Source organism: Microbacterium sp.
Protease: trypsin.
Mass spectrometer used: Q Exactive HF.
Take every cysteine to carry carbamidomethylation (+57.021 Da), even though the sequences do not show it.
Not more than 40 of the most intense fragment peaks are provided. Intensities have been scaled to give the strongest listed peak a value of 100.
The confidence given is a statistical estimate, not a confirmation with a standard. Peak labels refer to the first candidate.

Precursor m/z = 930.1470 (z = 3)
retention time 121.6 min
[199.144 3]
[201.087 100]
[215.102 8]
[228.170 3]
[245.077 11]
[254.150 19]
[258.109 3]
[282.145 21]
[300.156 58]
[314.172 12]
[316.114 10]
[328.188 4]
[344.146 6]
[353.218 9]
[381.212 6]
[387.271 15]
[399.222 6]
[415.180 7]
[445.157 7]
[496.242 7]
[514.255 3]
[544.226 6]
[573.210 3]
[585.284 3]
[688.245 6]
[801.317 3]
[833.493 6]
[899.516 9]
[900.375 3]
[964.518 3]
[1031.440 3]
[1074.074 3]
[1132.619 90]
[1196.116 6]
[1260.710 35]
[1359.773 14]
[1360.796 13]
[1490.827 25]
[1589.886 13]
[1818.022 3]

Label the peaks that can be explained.
internal VV = 199.144 | b2 = 201.087 | internal VD = 215.102 | internal VK = 228.170 | internal DE = 245.077 | internal AEG = 258.109 | b3-H2O = 282.145 | b3 = 300.156 | internal VVD = 314.172 | internal DEA = 316.114 | internal DIV = 328.188 | internal VDE = 344.146 | b4-H2O = 381.212 | y3 = 387.271 | b4 = 399.222 | internal VDEA = 415.180 | internal DEAE = 445.157 | b5-H2O = 496.242 | b5 = 514.255 | y7 = 833.493 | y8 = 964.518 | y10 = 1132.619 | y11 = 1260.710 | y12 = 1359.773 | y13 = 1490.827 | y14 = 1589.886 | y16 = 1818.022

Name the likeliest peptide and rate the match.
EAVVDEAEGADIVMVKPAMAFLDVLR 0.99

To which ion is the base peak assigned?
m/z 201.087 is labelled b2, which refers to the first 2 residues (EA), charge 1+.

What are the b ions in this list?
b2, b3, b4 and b5.

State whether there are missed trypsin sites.
No missed cleavages.